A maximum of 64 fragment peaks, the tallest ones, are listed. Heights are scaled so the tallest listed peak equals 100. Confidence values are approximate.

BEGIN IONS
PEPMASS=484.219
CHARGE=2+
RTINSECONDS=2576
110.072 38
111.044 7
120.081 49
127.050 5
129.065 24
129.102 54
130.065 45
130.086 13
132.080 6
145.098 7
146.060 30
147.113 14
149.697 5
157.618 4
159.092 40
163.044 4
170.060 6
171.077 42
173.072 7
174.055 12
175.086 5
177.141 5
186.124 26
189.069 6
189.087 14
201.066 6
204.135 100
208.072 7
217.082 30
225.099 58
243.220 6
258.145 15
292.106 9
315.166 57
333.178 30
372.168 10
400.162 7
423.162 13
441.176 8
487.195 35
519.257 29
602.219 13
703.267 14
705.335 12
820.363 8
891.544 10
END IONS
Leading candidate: FDWWEGK
Estimated confidence: 0.99
Next best: -
Mods: none
Share of listed intensity explained: 46%
Protein match: SH3 domain-containing YSC84-like protein 1 (SH3YL1, Q96HL8)
Residues: 320-326
Protein's organism: Homo sapiens
Fragment annotation: y1 (147.113), y2 (204.135), y3 (333.178), y4 (519.257), y5 (705.335), y6 (820.363), y1-H2O (129.102), y1-NH3 (130.086), y2-H2O (186.124), y3-H2O (315.166), Imm-F (120.081), Imm-W (159.092)

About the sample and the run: The specimen is from Homo sapiens. MS/MS fragmentation: HCD.